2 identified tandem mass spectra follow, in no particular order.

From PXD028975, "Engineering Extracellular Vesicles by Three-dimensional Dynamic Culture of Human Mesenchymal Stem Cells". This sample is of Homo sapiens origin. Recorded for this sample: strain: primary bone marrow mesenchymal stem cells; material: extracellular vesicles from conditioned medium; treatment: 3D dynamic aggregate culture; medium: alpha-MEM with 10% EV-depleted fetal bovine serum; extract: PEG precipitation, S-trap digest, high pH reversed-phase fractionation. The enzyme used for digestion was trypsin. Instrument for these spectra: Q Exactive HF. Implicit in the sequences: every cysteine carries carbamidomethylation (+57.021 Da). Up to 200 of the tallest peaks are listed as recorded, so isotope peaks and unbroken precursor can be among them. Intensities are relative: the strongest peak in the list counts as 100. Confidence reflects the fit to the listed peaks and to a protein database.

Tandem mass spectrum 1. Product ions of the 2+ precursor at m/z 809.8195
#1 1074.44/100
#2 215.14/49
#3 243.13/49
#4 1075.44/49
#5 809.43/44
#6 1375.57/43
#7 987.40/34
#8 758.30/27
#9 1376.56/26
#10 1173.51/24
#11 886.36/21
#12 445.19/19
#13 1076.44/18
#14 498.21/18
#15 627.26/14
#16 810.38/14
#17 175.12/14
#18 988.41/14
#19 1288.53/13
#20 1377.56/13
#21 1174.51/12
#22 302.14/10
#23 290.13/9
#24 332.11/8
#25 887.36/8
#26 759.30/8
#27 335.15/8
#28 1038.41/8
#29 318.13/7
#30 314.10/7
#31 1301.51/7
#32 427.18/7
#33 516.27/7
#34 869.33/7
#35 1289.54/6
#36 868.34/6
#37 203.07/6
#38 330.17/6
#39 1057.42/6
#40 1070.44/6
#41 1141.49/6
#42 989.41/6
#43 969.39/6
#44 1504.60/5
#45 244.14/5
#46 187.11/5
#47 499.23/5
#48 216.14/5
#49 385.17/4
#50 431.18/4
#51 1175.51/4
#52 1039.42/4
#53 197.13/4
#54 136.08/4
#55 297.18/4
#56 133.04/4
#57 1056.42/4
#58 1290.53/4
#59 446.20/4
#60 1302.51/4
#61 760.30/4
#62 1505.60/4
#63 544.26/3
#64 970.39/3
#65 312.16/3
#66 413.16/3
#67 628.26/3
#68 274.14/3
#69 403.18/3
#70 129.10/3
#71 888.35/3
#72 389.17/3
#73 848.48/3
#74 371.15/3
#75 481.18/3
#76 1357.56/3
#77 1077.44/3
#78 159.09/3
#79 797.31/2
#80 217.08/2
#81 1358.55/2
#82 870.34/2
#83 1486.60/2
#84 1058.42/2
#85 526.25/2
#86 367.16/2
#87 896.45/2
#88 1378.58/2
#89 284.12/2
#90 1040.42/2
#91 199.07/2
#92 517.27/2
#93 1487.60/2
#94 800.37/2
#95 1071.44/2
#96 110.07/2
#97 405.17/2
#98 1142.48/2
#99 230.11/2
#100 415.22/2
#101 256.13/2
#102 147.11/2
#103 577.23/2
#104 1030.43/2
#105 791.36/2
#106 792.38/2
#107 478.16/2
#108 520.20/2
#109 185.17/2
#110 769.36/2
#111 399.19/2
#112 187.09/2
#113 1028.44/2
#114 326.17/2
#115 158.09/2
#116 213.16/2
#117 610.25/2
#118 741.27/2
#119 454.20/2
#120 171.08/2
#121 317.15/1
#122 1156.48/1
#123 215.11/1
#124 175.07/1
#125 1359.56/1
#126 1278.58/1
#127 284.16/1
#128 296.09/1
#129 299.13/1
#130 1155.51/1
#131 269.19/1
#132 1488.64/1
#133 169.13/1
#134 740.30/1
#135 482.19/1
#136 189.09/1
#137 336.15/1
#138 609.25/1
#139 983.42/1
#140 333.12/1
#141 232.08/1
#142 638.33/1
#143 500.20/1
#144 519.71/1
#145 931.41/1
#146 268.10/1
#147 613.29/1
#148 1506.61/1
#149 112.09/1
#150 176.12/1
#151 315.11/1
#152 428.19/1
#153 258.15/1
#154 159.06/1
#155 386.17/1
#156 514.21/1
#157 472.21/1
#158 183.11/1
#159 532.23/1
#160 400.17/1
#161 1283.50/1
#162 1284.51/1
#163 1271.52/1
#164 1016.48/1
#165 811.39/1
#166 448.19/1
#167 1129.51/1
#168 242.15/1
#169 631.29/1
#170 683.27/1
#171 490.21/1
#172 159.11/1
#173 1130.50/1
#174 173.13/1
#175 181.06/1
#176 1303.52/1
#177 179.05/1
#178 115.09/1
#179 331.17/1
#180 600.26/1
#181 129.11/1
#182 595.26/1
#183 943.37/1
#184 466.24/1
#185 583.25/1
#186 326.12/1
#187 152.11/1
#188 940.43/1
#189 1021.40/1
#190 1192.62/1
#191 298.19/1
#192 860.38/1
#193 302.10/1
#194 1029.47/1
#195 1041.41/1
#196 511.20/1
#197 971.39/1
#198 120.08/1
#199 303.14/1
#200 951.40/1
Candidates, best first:
- MWCATTANYDDDR 90%
Calculated mass: 1617.6188 Da; Mass error: +3.5 ppm; Matched intensity: 9%; Organism: Homo sapiens; Residues whose order the peaks leave open: M1-W2
Interpreted peaks: 175.12 (y1 +R); 405.17 (y3 +DD); 520.20 (y4 +D); 683.27 (y5 +Y); 797.31 (y6 +N); 868.34 (y7 +A); 969.39 (y8 +T); 1070.44 (y9 +T); 1141.49 (y10 +A); 1301.51 (y11 +C); 318.13 (b2 +MW); 478.16 (b3 +C); 158.09 (y1-NH3); 1283.50 (y11-H2O); 290.13 (a2); 112.09 (R-NH3 immonium); 129.11 (R immonium); 133.04 (C(cam) immonium); 136.08 (Y immonium); 159.09 (W immonium); 176.12 (y1 M+1); 970.39 (y8 M+1); 971.39 (y8 M+2); 1071.44 (y9 M+1); 1142.48 (y10 M+1); 1302.51 (y11 M+1); 1303.52 (y11 M+2)

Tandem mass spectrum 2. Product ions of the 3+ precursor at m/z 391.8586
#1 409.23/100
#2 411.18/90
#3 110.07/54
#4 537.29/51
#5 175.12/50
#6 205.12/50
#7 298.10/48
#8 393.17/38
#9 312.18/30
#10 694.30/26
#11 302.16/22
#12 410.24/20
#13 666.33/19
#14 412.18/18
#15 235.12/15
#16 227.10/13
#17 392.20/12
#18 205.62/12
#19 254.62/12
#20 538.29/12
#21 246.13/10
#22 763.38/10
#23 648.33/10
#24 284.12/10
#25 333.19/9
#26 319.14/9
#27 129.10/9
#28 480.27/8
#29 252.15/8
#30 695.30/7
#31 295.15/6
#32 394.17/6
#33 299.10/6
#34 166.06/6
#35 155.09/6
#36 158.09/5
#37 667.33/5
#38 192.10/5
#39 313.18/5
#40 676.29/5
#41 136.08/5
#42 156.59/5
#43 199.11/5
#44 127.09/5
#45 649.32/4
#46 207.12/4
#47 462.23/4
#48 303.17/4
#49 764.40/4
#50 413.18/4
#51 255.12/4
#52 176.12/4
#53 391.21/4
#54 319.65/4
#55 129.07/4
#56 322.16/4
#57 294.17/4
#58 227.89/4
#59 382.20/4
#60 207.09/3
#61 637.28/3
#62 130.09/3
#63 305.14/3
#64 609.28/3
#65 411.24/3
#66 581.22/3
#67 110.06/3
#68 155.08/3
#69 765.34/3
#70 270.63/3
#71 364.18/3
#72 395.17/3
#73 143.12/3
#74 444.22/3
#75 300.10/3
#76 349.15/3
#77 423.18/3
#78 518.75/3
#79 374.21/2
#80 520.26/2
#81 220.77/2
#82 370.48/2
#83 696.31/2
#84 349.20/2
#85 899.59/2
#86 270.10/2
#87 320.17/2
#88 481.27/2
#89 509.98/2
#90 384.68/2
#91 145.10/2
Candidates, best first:
- HCLPEGAPHR 99%
Calculated mass: 1172.5509 Da; Mass error: +2.6 ppm; Matched intensity: 76%; Organism: Homo sapiens; Residues whose order the peaks leave open: H1-C2
Interpreted peaks: 175.12 (y1 +R); 312.18 (y2 +H); 156.59 (y2²⁺); 409.23 (y3 +P); 205.12 (y3²⁺); 480.27 (y4 +A); 537.29 (y5 +G); 666.33 (y6 +E); 763.38 (y7 +P); 382.20 (y7²⁺); 298.10 (b2 +HC); 411.18 (b3 +L); 254.62 (b4²⁺ +P); 637.28 (b5 +E); 319.14 (b5²⁺); 694.30 (b6 +G); 765.34 (b7 +A); 158.09 (y1-NH3); 294.17 (y2-H2O); 295.15 (y2-NH3); 520.26 (y5-NH3); 648.33 (y6-H2O); 676.29 (b6-H2O); 270.10 (a2); 609.28 (a5); 129.07 (internal GA); 199.11 (internal PE-CO); 207.12 (internal PH-CO); 227.10 (internal PE); 235.12 (internal PH); 284.12 (internal PEG); 110.07 (H immonium); 176.12 (y1 M+1); 205.62 (y3²⁺ M+1); 255.12 (b4²⁺ M+1); 299.10 (b2 M+1); 313.18 (y2 M+1); 319.65 (b5²⁺ M+1); 410.24 (y3 M+1); 411.24 (y3 M+2); 412.18 (b3 M+1); 481.27 (y4 M+1); 538.29 (y5 M+1); 667.33 (y6 M+1); 695.30 (b6 M+1); 696.31 (b6 M+2)